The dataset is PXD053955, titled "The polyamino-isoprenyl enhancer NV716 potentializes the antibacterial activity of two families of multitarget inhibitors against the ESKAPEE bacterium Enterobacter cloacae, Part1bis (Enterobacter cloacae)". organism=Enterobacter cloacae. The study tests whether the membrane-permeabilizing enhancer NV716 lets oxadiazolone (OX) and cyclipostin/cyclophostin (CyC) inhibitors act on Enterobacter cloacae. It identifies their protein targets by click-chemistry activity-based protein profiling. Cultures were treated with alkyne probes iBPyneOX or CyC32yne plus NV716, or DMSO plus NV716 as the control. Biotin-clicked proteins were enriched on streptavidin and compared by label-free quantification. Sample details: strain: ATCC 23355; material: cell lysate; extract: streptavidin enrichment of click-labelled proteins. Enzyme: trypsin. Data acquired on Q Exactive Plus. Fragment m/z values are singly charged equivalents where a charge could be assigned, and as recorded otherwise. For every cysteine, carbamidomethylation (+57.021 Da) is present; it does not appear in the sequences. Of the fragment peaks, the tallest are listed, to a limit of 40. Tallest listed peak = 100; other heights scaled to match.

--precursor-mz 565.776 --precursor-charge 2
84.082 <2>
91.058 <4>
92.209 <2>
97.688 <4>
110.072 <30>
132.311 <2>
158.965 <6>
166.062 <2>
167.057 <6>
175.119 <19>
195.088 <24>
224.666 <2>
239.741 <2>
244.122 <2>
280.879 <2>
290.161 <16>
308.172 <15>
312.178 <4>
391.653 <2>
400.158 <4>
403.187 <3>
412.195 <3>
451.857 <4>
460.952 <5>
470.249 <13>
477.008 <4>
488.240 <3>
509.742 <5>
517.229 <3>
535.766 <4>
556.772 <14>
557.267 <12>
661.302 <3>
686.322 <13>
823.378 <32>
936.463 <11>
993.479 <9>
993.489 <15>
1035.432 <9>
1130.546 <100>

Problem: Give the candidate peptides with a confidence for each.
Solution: HGLHTDASHR, confident, 99%

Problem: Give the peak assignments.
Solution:
* 110.07 = imm H
* 175.12 = y1
* 195.09 = b2
* 290.16 = b3-H2O
* 308.17 = b3
* 312.18 = y2
* 403.19 = y7-H2O 2+
* 412.20 = y7 2+
* 470.25 = y4
* 488.24 = y9-H2O 2+
* 556.77 = precursor-H2O 2+
* 557.27 = precursor-NH3 2+
* 661.30 = b6
* 686.32 = y6
* 823.38 = y7
* 936.46 = y8
* 993.49 = y9
* 1130.55 = precursor

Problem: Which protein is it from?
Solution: Phenylalanine--tRNA ligase beta subunit (pheT, A0A4Q2E862), residues 350 to 359; it is shared, with other genes numbering 1.

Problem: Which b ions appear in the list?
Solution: b2, b3 and b6.